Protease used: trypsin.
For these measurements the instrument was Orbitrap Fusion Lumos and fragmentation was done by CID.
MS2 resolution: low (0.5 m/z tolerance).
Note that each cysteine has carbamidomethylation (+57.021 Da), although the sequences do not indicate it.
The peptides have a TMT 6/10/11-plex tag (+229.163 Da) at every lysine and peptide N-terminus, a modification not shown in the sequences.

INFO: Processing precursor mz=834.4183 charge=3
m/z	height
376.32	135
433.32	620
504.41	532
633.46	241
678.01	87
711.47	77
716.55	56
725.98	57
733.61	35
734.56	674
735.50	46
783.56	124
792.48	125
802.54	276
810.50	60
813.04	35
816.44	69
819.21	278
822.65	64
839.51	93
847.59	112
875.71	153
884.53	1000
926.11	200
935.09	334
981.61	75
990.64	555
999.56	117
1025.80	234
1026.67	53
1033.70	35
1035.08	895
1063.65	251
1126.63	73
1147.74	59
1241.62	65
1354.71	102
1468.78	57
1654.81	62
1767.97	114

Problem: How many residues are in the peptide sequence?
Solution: Residue count: 20.

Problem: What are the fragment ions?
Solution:
376.32,y1
433.32,y2
504.41,y3
633.46,y4
734.56,y5
847.59,y6
1033.70,y8
1147.74,y9
711.47,b5
839.51,b6
1126.63,b9
1241.62,b10
1354.71,b11
678.01,b11^2
1468.78,b12
792.48,b13^2
1654.81,b14
1767.97,b15
884.53,b15^2
935.09,b16^2
999.56,b17^2
1035.08,b18^2
1063.65,b19^2
716.55,y5-H2O
725.98,b12-H2O^2
783.56,b13-H2O^2
819.21,b14-H2O^2
875.71,b15-H2O^2
926.11,b16-H2O^2
990.64,b17-H2O^2
735.50,y5 M+1

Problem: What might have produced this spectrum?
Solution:
* SSSGYQGETDLNDAITEAGK, very high, 99%

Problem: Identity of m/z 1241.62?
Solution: The ion observed at m/z 1241.62 is b10. It represents the first 10 residues (SSSGYQGETD), charge 1+.

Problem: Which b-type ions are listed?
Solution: b5, b6, b9, b10, b11, b12, b13, b14, b15, b16, b17, b18 and b19.

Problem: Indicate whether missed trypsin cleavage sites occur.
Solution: Zero.